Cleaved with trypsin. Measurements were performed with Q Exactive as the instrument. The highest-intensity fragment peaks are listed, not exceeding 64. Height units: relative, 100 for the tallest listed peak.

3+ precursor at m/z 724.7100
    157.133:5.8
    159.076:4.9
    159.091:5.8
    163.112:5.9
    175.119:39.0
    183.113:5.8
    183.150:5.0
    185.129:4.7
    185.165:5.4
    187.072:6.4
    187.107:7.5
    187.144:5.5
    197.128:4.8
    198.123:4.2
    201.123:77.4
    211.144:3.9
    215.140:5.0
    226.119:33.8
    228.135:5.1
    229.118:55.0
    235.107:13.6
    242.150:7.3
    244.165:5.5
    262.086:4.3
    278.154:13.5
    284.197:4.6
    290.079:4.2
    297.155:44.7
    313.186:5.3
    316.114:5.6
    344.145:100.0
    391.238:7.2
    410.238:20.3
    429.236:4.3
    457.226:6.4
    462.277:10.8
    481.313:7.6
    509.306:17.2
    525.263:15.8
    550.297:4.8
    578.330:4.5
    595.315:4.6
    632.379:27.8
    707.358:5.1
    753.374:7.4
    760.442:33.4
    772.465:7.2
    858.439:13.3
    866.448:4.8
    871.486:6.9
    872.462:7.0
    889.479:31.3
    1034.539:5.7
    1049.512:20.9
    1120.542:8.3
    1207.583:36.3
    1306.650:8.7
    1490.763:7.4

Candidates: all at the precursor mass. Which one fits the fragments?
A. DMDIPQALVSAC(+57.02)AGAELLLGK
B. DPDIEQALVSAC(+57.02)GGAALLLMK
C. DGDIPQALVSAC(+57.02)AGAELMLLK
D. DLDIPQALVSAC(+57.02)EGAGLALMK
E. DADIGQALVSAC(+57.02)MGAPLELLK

D

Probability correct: 99%
Explained peaks: 157.133 (internal-AL-CO) | 159.076 (internal-SA) | 183.150 (internal-IP-CO) | 185.129 (internal-AL) | 187.072 (internal-EG) | 187.107 (internal-VS) | 198.123 (internal-PQ-CO) | 201.123 (a2) | 211.144 (internal-IP) | 226.119 (internal-PQ) | 229.118 (b2) | 242.150 (internal-AGL) | 262.086 (internal-C(+57.02)E-CO) | 278.154 (y2) | 284.197 (internal-ALV) | 290.079 (internal-C(+57.02)E) | 297.155 (internal-PQA) | 313.186 (internal-QAL) | 344.145 (b3) | 391.238 (y3) | 410.238 (internal-IPQA) | 429.236 (a4) | 457.226 (b4) | 462.277 (y4) | 509.306 (internal-PQALV) | 525.263 (y10^2) | 632.379 (y6) | 753.374 (b7) | 760.442 (y8) | 858.439 (y17^2) | 866.448 (b8) | 871.486 (y9-H2O) | 872.462 (y9-NH3) | 889.479 (y9) | 1034.539 (b10-H2O) | 1049.512 (y10) | 1120.542 (y11) | 1207.583 (y12) | 1306.650 (y13) | 1490.763 (y15)